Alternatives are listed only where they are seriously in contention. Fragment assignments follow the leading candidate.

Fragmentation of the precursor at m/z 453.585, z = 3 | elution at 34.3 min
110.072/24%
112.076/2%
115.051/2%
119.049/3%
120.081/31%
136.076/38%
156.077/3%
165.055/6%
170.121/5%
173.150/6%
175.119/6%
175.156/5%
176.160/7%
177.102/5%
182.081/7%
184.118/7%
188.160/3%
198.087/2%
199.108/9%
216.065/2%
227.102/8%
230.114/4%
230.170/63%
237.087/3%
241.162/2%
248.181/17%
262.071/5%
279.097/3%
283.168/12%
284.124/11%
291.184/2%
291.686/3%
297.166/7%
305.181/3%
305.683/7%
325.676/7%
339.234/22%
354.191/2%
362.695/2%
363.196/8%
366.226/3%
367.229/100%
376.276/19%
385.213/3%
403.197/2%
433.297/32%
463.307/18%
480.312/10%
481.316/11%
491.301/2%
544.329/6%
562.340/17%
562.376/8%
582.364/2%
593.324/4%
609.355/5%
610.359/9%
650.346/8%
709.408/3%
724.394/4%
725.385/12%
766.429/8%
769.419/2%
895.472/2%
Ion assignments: 376.276 [y1]; 433.297 [y2]; 562.340 [y3]; 709.408 [y4]; 766.429 [y5]; 895.472 [y6]; 367.229 [b1]; 184.118 [b1 2+]; 593.324 [b3]; 297.166 [b3 2+]; 650.346 [b4]; 325.676 [b4 2+]; 544.329 [y3-H2O]; 339.234 [a1]; 199.108 [PE-CO internal]; 227.102 [PE internal]; 284.124 [PEG internal]; 110.072 [imm H]; 120.081 [imm F]; 230.170 [whole tag]
Leading candidate: [TMT6plex]-HPEGFEGK[TMT6plex], probability 99%
Explained intensity: 59%
Protein match: Flavin-containing monooxygenase (FMO1, F6T988)
Location: 178-185
Organism: Equus caballus
Measured neutral mass: 1357.733 Da
Residues whose order the peaks leave open: none

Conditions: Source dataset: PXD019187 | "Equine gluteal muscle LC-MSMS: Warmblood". The sample derives from Equus caballus. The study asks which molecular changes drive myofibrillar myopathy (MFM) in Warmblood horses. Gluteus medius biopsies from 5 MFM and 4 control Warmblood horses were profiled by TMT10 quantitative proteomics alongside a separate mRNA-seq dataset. Sample details: strain: Warmblood; material: gluteus medius muscle; mixed groups: myofibrillar myopathy and control horses in one TMT10 set; extract: RIPA buffer protein extract, tryptic peptides. enzyme=trypsin. Instrument used: Q Exactive HF.